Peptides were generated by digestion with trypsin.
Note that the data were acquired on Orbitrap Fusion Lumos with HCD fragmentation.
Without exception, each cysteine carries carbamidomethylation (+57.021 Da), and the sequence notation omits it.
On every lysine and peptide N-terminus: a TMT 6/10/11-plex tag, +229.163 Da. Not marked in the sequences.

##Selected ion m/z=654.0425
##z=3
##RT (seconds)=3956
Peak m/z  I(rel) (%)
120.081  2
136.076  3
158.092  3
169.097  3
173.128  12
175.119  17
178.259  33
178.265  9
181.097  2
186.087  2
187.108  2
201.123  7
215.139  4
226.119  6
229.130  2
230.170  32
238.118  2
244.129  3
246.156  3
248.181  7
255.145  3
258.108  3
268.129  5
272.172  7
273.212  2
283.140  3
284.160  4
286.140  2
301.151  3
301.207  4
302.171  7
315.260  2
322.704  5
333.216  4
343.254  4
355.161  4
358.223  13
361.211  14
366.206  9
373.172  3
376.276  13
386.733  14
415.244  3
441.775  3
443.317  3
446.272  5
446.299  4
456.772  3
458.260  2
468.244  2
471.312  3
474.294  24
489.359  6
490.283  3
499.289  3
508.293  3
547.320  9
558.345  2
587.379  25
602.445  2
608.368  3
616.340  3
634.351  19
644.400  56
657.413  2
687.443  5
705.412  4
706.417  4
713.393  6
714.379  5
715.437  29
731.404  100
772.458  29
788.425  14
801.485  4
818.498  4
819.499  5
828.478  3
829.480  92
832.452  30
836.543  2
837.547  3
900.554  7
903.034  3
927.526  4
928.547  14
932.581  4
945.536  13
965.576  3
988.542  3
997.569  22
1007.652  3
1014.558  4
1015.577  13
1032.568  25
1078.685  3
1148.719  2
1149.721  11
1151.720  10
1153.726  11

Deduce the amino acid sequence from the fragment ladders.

The neutral mass of the precursor (m/z 654.0425, 3+) is 1959.106 Da.

y series | from C-terminus | start H2O + H+ (19.018):
y1 175.119: +156.101 = R
y2 246.156: +71.037 = A
y4 446.272: +200.116 = perhaps L/I + S, or T + V (order unknown)
y5 547.320: +101.048 = T
y6 634.351: +87.031 = S
y7 731.404: +97.053 = P
y8 832.452: +101.048 = T
y9 945.536: +113.084 = L/I
y10 1032.568: +87.032 = S
Whole peptide (MH+) minus the last y ion: 927.54 = a gap that this step does not resolve

b series read N-terminus first; origin at a proton (1.007):
b1 361.211: +360.204 = M with the terminal +229.16
b2 474.294: +113.083 = L/I
b3 587.379: +113.085 = L/I
b4 644.400: +57.021 = G
b5 715.437: +71.037 = A
b6 772.458: +57.021 = G
b7 829.480: +57.022 = G
b8 928.547: +99.067 = V
b9 1015.577: +87.030 = S

What the steps support is MLLGAGGVSLTPST{200.116}AR; they leave the rest open. L is written for L/I.

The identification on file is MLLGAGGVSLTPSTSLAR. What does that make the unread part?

200.116 Da is SL, whose residues add up to 200.116.
Peptide mass: 1959.103 Da (calculated).

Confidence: near certain, 99%
Explained peaks:
ion	m/z
y1 +R	175.119
y2 +A	246.156
y4 +SL	446.272
y5 +T	547.320
y6 +S	634.351
y7 +P	731.404
y7++	366.206
y8 +T	832.452
y9 +L	945.536
y10 +S	1032.568
b1 +M	361.211
b2 +L	474.294
b3 +L	587.379
b4 +G	644.400
b5 +A	715.437
b6 +G	772.458
b7 +G	829.480
b8 +V	928.547
b9 +S	1015.577
y1-NH3	158.092
y2-NH3	229.130
y6-H2O	616.340
y7-H2O	713.393
y7-NH3	714.379
y9-H2O	927.526
y10-H2O	1014.558
b9-H2O	997.569
a1	333.216
a2	446.299
a5	687.443
a7	801.485
a8	900.554
internal-VS-H2O	169.097
internal-SL-CO	173.128
internal-GAG	186.087
internal-VS	187.108
internal-SL	201.123
internal-LT	215.139
internal-GVS-H2O	226.119
internal-GVS	244.129
internal-TPS-H2O	268.129
internal-SLT-H2O	284.160
internal-TPS	286.140
internal-GGVS	301.151
internal-SLT	302.171
internal-PSTS	373.172
whole tag	230.170